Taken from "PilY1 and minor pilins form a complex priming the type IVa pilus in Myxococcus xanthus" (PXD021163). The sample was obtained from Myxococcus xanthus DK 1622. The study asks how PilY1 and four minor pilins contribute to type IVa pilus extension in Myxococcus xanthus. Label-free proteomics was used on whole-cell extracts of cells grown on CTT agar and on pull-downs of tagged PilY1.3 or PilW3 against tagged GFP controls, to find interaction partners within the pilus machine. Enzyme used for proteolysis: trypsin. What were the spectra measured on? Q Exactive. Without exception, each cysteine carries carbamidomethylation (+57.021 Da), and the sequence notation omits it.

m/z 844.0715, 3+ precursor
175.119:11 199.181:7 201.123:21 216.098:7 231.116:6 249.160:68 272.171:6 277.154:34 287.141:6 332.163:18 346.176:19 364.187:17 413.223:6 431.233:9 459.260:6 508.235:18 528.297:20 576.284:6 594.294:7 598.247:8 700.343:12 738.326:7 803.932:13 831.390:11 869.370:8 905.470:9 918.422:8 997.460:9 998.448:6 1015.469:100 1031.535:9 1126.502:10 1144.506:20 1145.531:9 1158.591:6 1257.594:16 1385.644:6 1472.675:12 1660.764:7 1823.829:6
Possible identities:
1. YLSLMVYSTSQLEPSMGDHLMK [highly likely, 95%]
Mods: none; Calculated mass: 2529.1954 Da; Precursor error: -1.1 ppm; Matched intensity: 80%; Bond coverage: 13 of 21; Protein: Glutathione S-transferase domain protein (MXAN_0548, Q1DEV6); Residues: 92-113; Precursor neutral mass: 2529.193 Da
Assignments:
- y(4), 528.297
- y(6), 700.343
- y(7), 831.390
- y(8), 918.422
- y(9), 1015.469
- y(9)++, 508.235
- y(10), 1144.506
- y(11), 1257.594
- y(12), 1385.644
- y(13), 1472.675
- y(15), 1660.764
- y(16), 1823.829
- b(2), 277.154
- b(3), 364.187
- y(9)-H2O, 997.460
- y(9)-NH3, 998.448
- y(10)-H2O, 1126.502
- b(3)-H2O, 346.176
- b(4)-H2O, 459.260
- a(2), 249.160
- internal LS, 201.123
- internal SQ, 216.098
- internal MV, 231.116
- internal SLM, 332.163
- internal SLMV, 431.233